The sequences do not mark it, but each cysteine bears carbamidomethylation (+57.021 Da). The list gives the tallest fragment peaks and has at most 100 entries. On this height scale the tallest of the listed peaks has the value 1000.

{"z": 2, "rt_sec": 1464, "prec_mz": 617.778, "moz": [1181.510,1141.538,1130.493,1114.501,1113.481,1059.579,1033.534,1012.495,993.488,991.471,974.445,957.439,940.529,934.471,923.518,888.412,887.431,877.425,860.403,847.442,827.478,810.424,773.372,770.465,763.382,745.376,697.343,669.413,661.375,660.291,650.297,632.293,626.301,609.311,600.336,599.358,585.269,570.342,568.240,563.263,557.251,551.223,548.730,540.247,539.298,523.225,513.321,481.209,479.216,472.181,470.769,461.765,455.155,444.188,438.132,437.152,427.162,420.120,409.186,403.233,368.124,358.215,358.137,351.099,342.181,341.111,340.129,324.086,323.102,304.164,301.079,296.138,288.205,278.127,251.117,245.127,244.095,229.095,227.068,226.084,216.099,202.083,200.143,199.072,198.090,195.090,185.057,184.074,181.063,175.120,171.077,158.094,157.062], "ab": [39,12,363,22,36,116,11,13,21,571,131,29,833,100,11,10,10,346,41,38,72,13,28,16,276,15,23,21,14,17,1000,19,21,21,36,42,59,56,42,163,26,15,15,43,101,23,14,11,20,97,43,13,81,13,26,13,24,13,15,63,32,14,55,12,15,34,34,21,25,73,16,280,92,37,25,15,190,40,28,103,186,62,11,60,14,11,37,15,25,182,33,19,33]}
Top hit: NENNISCVER, probability 99%
Molecular formula: C47H79N17O20S
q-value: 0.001
Measured neutral mass: 1233.541 Da
Cleavage: one end was not made by the enzyme
Residues whose order the peaks leave open: N1-E2
Peaks accounted for: {"y1-NH3": 158.09, "y1": 175.12, "a2": 216.10, "b2-H2O": 226.08, "b2-NH3": 227.07, "internal NN": 229.10, "b2": 244.10, "y2": 304.16, "b3-H2O": 340.13, "b3-NH3": 341.11, "internal NNI": 342.18, "b3": 358.14, "y3": 403.23, "a4": 444.19, "b4-NH3": 455.16, "b4": 472.18, "y4": 563.26, "b5-NH3": 568.24, "b5": 585.27, "y5-H2O": 632.29, "y5": 650.30, "y6-H2O": 745.38, "y6": 763.38, "y7-NH3": 860.40, "y7": 877.43, "y8-NH3": 974.45, "y8": 991.47}

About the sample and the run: Sample origin: Homo sapiens. The sample: material: laser-microdissected glomeruli (FFPE kidney biopsy); clinical group: C3 glomerulonephritis. The sample was digested using trypsin.